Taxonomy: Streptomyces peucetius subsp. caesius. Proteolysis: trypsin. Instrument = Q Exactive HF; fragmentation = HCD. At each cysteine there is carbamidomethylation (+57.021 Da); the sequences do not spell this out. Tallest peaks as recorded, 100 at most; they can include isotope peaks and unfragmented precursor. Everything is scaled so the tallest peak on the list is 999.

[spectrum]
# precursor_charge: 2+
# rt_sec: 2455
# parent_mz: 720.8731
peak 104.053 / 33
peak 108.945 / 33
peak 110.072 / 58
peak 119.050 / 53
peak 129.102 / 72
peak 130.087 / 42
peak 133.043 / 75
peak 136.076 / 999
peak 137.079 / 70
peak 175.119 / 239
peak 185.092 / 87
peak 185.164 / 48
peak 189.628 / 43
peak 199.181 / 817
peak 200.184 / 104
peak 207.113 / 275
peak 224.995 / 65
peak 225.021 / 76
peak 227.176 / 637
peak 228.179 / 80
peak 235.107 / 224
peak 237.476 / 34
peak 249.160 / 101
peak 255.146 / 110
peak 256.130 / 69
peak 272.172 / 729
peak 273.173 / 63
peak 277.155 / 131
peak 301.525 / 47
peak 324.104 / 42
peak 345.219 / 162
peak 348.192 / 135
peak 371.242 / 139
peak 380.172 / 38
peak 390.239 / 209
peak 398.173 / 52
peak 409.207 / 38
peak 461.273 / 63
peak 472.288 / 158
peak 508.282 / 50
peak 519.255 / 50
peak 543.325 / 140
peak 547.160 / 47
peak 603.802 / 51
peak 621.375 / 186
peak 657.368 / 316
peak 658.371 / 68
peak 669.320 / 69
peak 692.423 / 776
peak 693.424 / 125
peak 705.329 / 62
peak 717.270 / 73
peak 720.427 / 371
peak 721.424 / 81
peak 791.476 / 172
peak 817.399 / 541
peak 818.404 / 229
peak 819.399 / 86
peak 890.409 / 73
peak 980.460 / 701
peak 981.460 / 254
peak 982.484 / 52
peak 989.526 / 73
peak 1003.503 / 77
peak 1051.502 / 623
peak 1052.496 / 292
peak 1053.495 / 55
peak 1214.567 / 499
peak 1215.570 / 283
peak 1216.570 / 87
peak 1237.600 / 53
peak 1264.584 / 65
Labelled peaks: y1 at 175.119, y2 at 272.172, y3 at 371.242, y4 at 472.288, y5 at 543.325, y6 at 657.368, y7 at 817.399, y7++ at 409.207, y8 at 980.460, y9 at 1051.502, y10 at 1214.567, b2 at 227.176, b3 at 390.239, b4 at 461.273, y2-NH3 at 255.146, a2 at 199.181, int. YA-CO at 207.113, int. YA at 235.107, int. LY-CO at 249.160, int. LY at 277.155, int. YC at 324.104, int. LYA at 348.192, int. YAY at 398.173, immonium C(cam) at 133.043, immonium Y at 136.076, immonium Y 13C at 137.079, a2 13C at 200.184, b2 13C at 228.179, y2 13C at 273.173, y6 13C at 658.371, y7 13C at 818.404, y8 13C at 981.460, y10 13C at 1215.570, y10 13C2 at 1216.570
Call: LLYAYCNATVPR (confidence 99%)
Modifications: only the fixed ones | Formula: C65H101N17O18S | Share of listed intensity explained: 70% | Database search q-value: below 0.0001 | Order not fixed by the main ion series: none
Another precursor seems to contribute: TTAYLNAWSQER (2+, m/z 720.35): y4 at 519.255, y5 at 705.329, y7 at 890.409, y8 at 1003.503, y10 at 1237.600